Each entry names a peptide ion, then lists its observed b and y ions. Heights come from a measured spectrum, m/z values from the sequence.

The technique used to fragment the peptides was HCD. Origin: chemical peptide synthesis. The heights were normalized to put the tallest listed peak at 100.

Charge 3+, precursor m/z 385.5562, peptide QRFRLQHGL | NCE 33
132.102 31 y1
189.123 20 y2
285.167 2 b2
294.672 17 b4++
326.182 6 y3
351.214 12 b5++
415.243 100 b6++
432.235 5 b3
435.751 3 y7++
454.241 2 y4
483.773 14 b7++
512.283 19 b8++
588.336 1 b4
701.421 4 b5
829.479 8 b6

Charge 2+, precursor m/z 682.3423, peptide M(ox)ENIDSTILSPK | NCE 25
147.113 3 y1
244.166 50 y2
277.085 69 b2
331.198 64 y3
391.128 43 b3
444.282 18 y4
504.212 41 b4
544.303 2 y10++
557.366 9 y5
619.239 13 b5
658.413 12 y6
706.271 3 b6
745.445 30 y7
807.319 3 b7
860.472 100 y8
920.403 4 b8
973.556 37 y9
1033.487 7 b9
1087.599 58 y10
1120.519 5 b10
1216.642 7 y11

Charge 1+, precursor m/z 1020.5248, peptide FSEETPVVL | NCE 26
231.170 8 y2
364.150 4 b3
427.292 100 y4
493.193 7 b4
528.339 8 y5
594.241 23 b5
691.293 4 b6
790.362 27 b7
889.430 44 b8

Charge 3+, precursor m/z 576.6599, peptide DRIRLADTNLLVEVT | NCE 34
120.066 19 y1
219.134 10 y2
363.224 1 b6++
420.738 21 b7++
471.262 2 b8++
528.283 30 b9++
541.320 1 b4
584.825 71 b10++
641.367 100 b11++
690.902 48 b12++
755.423 88 b13++
804.957 4 b14++
840.469 3 b7

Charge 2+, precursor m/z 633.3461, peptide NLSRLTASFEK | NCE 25
147.113 77 y1
228.134 15 b2
276.155 35 y2
315.166 3 b3
422.238 6 b8++
423.224 16 y3
471.267 6 b4
510.256 16 y4
519.783 9 y9++
560.293 5 b10++
576.325 7 y10++
581.293 10 y5
584.352 6 b5
682.341 6 y6
685.399 15 b6
756.436 18 b7
795.425 6 y7
843.468 31 b8
990.537 62 b9
1038.558 14 y9
1119.579 100 b10

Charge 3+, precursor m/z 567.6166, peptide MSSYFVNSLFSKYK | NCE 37
147.113 31 y1
219.080 37 b2
306.112 11 b3
310.176 68 y2
336.689 6 y5++
436.747 2 y7++
438.271 33 y3
469.175 4 b4
493.769 8 y8++
525.303 82 y4
543.303 11 y9++
616.244 8 b5
616.837 9 y10++
672.372 100 y5
698.369 5 y11++
715.312 2 b6
785.456 29 y6
872.488 45 y7
986.531 83 y8
1085.599 50 y9
1232.667 24 y10
1395.731 2 y11

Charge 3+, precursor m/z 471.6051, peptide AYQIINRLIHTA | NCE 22
191.103 2 y2
235.108 19 b2
328.162 4 y3
363.166 9 b3
412.741 3 y7++
469.283 16 y8++
476.250 1 b4
525.825 34 y9++
589.854 100 y10++
662.380 1 b11++
671.385 10 y11++
937.558 1 y8